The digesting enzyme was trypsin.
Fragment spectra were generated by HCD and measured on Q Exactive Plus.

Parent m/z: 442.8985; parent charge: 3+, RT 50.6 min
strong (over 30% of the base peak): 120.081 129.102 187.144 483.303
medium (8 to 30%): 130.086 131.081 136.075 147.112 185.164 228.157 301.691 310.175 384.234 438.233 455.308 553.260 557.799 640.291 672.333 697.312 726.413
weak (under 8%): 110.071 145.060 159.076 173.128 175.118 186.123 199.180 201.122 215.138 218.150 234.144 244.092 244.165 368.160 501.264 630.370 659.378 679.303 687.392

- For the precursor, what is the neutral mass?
  Taking the proton mass 1.00728 off the m/z and then multiplying by 3 gives 1325.674 Da.

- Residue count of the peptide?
  12 residues in total.

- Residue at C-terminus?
  K, that is, lysine.

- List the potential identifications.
  IRNVFGSN(deam)GAYK
Probability: 99%

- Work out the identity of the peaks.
  Imm-F	120.081
b4	483.303
y1-H2O	129.102
b3	384.234
y7	697.312
a4	455.308
y1	147.112
y5	553.260
y4	438.233
Imm-Y	136.075
y2	310.175
y1-NH3	130.086
y6	640.291
b6	687.392
y7-H2O	679.303
b5	630.370
internal-N(deam)GA	244.092
internal-GS	145.060

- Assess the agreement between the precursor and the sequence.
  Referenced to the computed m/z of 442.8982, the error is +0.7 ppm.